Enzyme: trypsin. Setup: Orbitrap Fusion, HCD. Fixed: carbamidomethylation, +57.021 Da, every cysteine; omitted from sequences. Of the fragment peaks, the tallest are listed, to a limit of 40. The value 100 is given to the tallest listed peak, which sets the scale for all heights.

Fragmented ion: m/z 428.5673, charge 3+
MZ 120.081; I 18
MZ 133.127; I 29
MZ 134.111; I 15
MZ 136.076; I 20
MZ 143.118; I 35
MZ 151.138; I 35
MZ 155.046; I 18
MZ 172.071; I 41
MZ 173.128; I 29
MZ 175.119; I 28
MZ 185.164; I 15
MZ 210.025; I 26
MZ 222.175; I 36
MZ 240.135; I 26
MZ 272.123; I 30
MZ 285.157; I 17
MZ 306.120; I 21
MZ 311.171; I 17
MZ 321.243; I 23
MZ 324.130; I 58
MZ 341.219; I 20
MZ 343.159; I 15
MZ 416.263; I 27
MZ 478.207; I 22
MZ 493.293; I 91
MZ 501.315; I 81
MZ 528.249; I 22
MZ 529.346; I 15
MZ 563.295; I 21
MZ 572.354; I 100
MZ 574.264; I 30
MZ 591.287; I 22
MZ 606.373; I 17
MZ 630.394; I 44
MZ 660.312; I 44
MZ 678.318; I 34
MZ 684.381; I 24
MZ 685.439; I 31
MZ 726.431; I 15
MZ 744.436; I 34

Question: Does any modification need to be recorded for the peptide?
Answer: Yes, specifically a SILAC label on K13.

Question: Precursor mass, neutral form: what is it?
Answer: 1282.680 Da, the result of (m/z minus 1.00728) times 3.

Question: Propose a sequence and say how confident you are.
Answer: GEHPGLSIGDVAK(+4)
Probability correct: 99%

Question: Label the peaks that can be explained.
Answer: y_1-H2O = 133.127, y_1-NH3 = 134.111, y_1 = 151.138, y_2 = 222.175, GDV internal = 272.123, b_3-H2O = 306.120, y_3 = 321.243, b_3 = 324.130, GDVA internal = 343.159, b_5 = 478.207, y_5 = 493.293, a_6 = 563.295, b_6 = 591.287, y_6 = 606.373, b_7-H2O = 660.312, b_7 = 678.318